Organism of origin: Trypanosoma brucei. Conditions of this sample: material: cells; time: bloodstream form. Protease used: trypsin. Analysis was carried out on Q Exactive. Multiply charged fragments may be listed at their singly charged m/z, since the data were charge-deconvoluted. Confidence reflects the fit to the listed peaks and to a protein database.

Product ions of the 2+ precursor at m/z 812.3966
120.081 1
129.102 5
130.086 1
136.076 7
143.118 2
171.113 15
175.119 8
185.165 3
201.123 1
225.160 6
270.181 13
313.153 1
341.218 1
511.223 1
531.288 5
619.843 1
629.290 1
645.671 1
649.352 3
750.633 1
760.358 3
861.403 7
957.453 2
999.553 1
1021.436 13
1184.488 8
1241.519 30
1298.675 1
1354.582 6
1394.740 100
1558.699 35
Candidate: VAVLGYC(+57.02)TNDEQVR
Certainty: 0.99
Modified residues: carbamidomethylation on C7; Matched intensity: 40%; Backbone bonds with an ion: 9 of 13; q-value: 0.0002; Protein's organism: Trypanosoma brucei; Observed mass: 1622.779 Da; Residues whose order the peaks leave open: V1-A2, N9-D10, E11-V13
Annotation: {"imm. Y": 136.076, "a(2)": 143.118, "b(2)": 171.113, "y(1)": 175.119, "b(3)": 270.181, "int. AVLG": 341.218, "y(8)²⁺": 511.223, "y(4)": 531.288, "y(5)-NH3": 629.290, "y(6)": 760.358, "y(7)": 861.403, "y(8)": 1021.436, "y(9)": 1184.488, "y(10)": 1241.519}